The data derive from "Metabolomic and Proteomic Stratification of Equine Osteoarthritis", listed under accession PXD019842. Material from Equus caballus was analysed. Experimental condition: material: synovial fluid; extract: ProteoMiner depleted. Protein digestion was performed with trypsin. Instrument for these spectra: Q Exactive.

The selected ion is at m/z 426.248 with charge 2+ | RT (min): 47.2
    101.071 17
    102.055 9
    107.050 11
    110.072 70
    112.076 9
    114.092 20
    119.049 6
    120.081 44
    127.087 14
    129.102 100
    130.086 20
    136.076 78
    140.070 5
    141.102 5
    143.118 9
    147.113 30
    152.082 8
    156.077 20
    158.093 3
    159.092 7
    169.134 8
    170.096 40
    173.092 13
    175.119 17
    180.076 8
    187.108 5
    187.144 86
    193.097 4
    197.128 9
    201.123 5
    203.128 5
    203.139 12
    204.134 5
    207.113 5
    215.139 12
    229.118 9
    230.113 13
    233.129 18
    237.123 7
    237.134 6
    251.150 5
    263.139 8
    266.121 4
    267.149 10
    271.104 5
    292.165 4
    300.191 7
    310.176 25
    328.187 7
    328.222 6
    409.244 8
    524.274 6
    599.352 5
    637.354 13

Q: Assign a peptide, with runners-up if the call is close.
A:
1) TLLDVYK | 0.98

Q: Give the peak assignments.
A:
| m/z | ion |
|---|---|
| 129.102 | y1-H2O |
| 130.086 | y1-NH3 |
| 136.076 | imm. Y |
| 147.113 | y1 |
| 187.144 | a2 |
| 197.128 | b2-H2O |
| 215.139 | b2 |
| 292.165 | y2-H2O |
| 310.176 | y2 |
| 328.187 | internal LDV |
| 328.222 | b3 |
| 409.244 | y3 |
| 524.274 | y4 |
| 637.354 | y5 |